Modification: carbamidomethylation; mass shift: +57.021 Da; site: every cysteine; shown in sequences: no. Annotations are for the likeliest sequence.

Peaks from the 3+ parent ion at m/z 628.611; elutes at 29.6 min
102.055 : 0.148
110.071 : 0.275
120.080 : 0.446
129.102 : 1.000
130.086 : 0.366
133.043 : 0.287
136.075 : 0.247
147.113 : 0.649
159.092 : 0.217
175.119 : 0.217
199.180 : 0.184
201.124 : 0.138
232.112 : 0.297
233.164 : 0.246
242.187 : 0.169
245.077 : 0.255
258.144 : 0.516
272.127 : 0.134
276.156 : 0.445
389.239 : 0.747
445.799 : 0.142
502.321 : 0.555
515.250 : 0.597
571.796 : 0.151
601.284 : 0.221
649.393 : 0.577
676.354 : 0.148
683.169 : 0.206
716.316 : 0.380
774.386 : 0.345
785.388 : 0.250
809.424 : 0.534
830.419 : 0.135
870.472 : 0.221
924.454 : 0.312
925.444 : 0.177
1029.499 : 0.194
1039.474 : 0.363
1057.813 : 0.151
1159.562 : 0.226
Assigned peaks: y1 147.113, y2 276.156, y3 389.239, y4 502.321, y5 649.393, y6 809.424, y7 924.454, y8 1039.474, b2 242.187, b5 601.284, b6 716.316, y1-H2O 129.102, y1-NH3 130.086, y2-H2O 258.144, int(DE) 245.077, immonium E 102.055, immonium F 120.080, immonium C(cam) 133.043
Assignment: LKDEDDEDDCFILEK
Probability: 0.99
Modified residues: only the fixed ones
Share of listed intensity explained: 62%
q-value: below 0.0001
Protein: Structural maintenance of chromosomes flexible hinge domain-containing protein 1 (SMCHD1, A6NHR9)
Protein positions: 449-463
Protein's organism: Homo sapiens
Measured neutral mass: 1882.811 Da
Order taken from the database: L1-K2, D3-D5

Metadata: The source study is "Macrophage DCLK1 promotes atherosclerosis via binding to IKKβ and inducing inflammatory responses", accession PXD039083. Species sampled: Homo sapiens. Recorded for this sample: strain: HEK293T; material: cell lysate immunoprecipitate; genotype: Flag-DCLK1 overexpression; extract: co-immunoprecipitation. Enzyme: trypsin. Fragmentation was carried out by HCD, with Q Exactive Plus as the instrument.